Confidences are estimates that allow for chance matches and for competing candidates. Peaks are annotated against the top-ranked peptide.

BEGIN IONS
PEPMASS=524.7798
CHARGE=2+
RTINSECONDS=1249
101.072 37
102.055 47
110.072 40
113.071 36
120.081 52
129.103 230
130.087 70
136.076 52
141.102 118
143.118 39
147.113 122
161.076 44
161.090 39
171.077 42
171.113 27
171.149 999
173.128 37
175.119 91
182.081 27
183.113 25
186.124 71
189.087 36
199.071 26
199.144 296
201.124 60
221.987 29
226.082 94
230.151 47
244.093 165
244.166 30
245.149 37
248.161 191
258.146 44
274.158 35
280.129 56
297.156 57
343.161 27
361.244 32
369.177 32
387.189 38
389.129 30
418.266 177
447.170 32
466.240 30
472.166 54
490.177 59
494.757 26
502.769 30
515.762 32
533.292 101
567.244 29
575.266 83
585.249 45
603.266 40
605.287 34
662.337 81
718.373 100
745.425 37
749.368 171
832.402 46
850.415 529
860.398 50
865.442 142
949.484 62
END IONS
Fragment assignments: 102.06 imm E; 129.10 y1-H2O; 130.09 y1-NH3; 143.12 internal GI-CO; 147.11 y1; 171.08 internal TS-H2O; 171.11 internal GI; 171.15 a2; 173.13 internal VT-CO; 183.11 internal VT-H2O; 189.09 internal TS; 199.14 b2; 201.12 internal VT; 230.15 y2-H2O; 248.16 y2; 258.15 y5-H2O^2; 361.24 y3; 387.19 internal DGIT; 389.13 internal SEDG; 418.27 y4; 466.24 y9-H2O^2; 533.29 y5; 662.34 y6; 749.37 y7; 832.40 y8-H2O; 850.42 y8; 949.48 y9
Possible identities: {"VVTSEDGITK": 0.99}
Chemical formula: C44H77N11O18; Monoisotopic mass: 1047.5448 Da; Precursor error: +0.2 ppm; Intensity explained: 64%; Backbone bonds with an ion: 9 of 9; From protein: Enoyl-CoA delta isomerase 2 (ECI2, O75521); Residues whose order the peaks leave open: none

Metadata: The sample is from Homo sapiens. Sample details: material: liver tissue; method: LC-MS/MS, Q Exactive HF. Ion dissociation was performed by HCD.